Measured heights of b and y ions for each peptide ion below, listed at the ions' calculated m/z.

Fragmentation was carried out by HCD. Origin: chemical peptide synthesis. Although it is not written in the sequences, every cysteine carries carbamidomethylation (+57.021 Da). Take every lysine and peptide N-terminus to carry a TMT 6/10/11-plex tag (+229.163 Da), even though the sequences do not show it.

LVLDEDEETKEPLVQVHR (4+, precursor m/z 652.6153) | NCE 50
156.593 (1.0%) (y2++)
175.119 (45.0%) (y1+)
312.178 (12.0%) (y2+)
343.254 (100.0%) (b1+)
411.246 (11.0%) (y3+)
442.323 (92.0%) (b2+)
539.305 (16.0%) (y4+)
555.407 (28.0%) (b3+)
638.373 (16.0%) (y5+)
670.434 (61.0%) (b4+)
751.457 (7.0%) (y6+)
799.476 (9.0%) (b5+)
848.510 (14.0%) (y7+)
914.503 (20.0%) (b6+)
977.553 (2.0%) (y8+)
1043.546 (3.0%) (b7+)
1172.588 (1.0%) (b8+)

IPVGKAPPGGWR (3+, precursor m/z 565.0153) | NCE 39
175.119 (15.0%) (y1+)
335.177 (2.0%) (y6++)
343.254 (45.0%) (b1+)
440.307 (1.0%) (b2+)
475.241 (1.0%) (y4+)
477.331 (10.0%) (b5++)
512.850 (17.0%) (b6++)
539.375 (3.0%) (b3+)
549.325 (1.0%) (y8++)
561.376 (2.0%) (b7++)
572.294 (5.0%) (y5+)
577.835 (9.0%) (y9++)
596.397 (1.0%) (b4+)
627.369 (4.0%) (y10++)
638.413 (3.0%) (b9++)
666.924 (8.0%) (b10++)
669.347 (19.0%) (y6+)
675.896 (100.0%) (y11++)
740.384 (5.0%) (y7+)
759.964 (3.0%) (b11++)
1154.663 (1.0%) (y9+)

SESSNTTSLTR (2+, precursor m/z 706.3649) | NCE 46
175.119 (100.0%) (y1+)
276.167 (15.0%) (y2+)
317.202 (29.0%) (b1+)
389.251 (11.0%) (y3+)
446.245 (43.0%) (b2+)
476.283 (8.0%) (y4+)
533.277 (36.0%) (b3+)
577.330 (8.0%) (y5+)
620.309 (36.0%) (b4+)
734.352 (52.0%) (b5+)
835.399 (20.0%) (b6+)
936.447 (8.0%) (b7+)
966.485 (14.0%) (y9+)
1023.479 (8.0%) (b8+)
1237.611 (10.0%) (b10+)

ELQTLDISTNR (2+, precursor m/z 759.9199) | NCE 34
175.119 (34.0%) (y1+)
289.162 (6.0%) (y2+)
359.213 (63.0%) (b1+)
390.210 (5.0%) (y3+)
472.297 (26.0%) (b2+)
477.242 (10.0%) (y4+)
590.326 (100.0%) (y5+)
600.355 (26.0%) (b3+)
701.403 (17.0%) (b4+)
705.353 (11.0%) (y6+)
814.487 (8.0%) (b5+)
818.437 (4.0%) (y7+)
919.484 (8.0%) (y8+)
929.514 (52.0%) (b6+)
1042.598 (7.0%) (b7+)
1047.543 (6.0%) (y9+)
1129.630 (3.0%) (b8+)
1160.627 (7.0%) (y10+)

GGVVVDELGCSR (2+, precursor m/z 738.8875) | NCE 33
175.119 (28.0%) (y1+)
262.151 (9.0%) (y2+)
287.192 (16.0%) (b1+)
344.213 (19.0%) (b2+)
422.182 (4.0%) (y3+)
443.282 (47.0%) (b3+)
479.203 (9.0%) (y4+)
542.350 (45.0%) (b4+)
592.287 (39.0%) (y5+)
641.418 (25.0%) (b5+)
721.330 (100.0%) (y6+)
756.445 (87.0%) (b6+)
836.357 (11.0%) (y7+)
885.488 (32.0%) (b7+)
935.425 (13.0%) (y8+)
998.572 (10.0%) (b8+)
1034.494 (13.0%) (y9+)
1055.593 (9.0%) (b9+)
1133.562 (2.0%) (y10+)
1190.583 (5.0%) (y11+)
1215.624 (3.0%) (b10+)

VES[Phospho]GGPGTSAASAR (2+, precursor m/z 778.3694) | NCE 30
175.119 (22.0%) (y1+)
246.156 (4.0%) (y2+)
329.239 (33.0%) (b1+)
333.188 (5.0%) (y3+)
404.225 (5.0%) (y4+)
458.281 (26.0%) (b2+)
475.262 (5.0%) (y5+)
562.294 (8.0%) (y6+)
625.280 (3.0%) (b3+)
663.342 (5.0%) (y7+)
720.363 (100.0%) (y8+)
739.323 (14.0%) (b5+)
817.416 (17.0%) (y9+)
874.438 (6.0%) (y10+)
893.397 (3.0%) (b7+)
931.459 (37.0%) (y11+)
1098.458 (6.0%) (y12+)
1223.551 (3.0%) (b11+)
1227.500 (2.0%) (y13+)

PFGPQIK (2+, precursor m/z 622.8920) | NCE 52
327.223 (8.0%) (b1+)
376.276 (100.0%) (y1+)
474.291 (62.0%) (b2+)
489.360 (51.0%) (y2+)
531.313 (51.0%) (b3+)
617.418 (9.0%) (y3+)
628.366 (5.0%) (b4+)
714.471 (21.0%) (y4+)
756.424 (15.0%) (b5+)
771.493 (15.0%) (y5+)

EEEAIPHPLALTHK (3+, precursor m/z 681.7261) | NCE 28
257.171 (3.0%) (y2++)
307.695 (3.0%) (y3++)
359.213 (3.0%) (b1+)
364.237 (3.0%) (y4++)
376.276 (22.0%) (y1+)
399.755 (9.0%) (y5++)
456.297 (3.0%) (y6++)
488.255 (3.0%) (b2+)
504.824 (100.0%) (y7++)
513.335 (37.0%) (y2+)
518.269 (46.0%) (b7++)
566.795 (7.0%) (b8++)
573.353 (2.0%) (y8++)
614.382 (39.0%) (y3+)
617.298 (7.0%) (b3+)
621.880 (23.0%) (y9++)
623.337 (27.0%) (b9++)
658.856 (39.0%) (b10++)
678.422 (1.0%) (y10++)
688.335 (28.0%) (b4+)
713.940 (2.0%) (y11++)
715.398 (20.0%) (b11++)
727.466 (20.0%) (y4+)
765.922 (7.0%) (b12++)
778.462 (1.0%) (y12++)
798.503 (21.0%) (y5+)
801.419 (72.0%) (b5+)
834.451 (2.0%) (b13++)
842.983 (1.0%) (y13++)
898.472 (3.0%) (b6+)
911.588 (6.0%) (y6+)
1008.640 (30.0%) (y7+)
1035.531 (25.0%) (b7+)
1145.699 (2.0%) (y8+)
1242.752 (2.0%) (y9+)

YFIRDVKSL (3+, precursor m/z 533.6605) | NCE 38
132.102 (19.0%) (y1+)
219.134 (25.0%) (y2+)
393.234 (43.0%) (b1+)
405.247 (25.0%) (b4++)
462.761 (58.0%) (b5++)
473.798 (7.0%) (y6++)
512.295 (10.0%) (b6++)
530.340 (6.0%) (y7++)
540.302 (100.0%) (b2+)
576.392 (54.0%) (y3+)
603.874 (28.0%) (y8++)
653.386 (36.0%) (b3+)
675.460 (30.0%) (y4+)
790.487 (27.0%) (y5+)
924.514 (4.0%) (b5+)
1023.582 (4.0%) (b6+)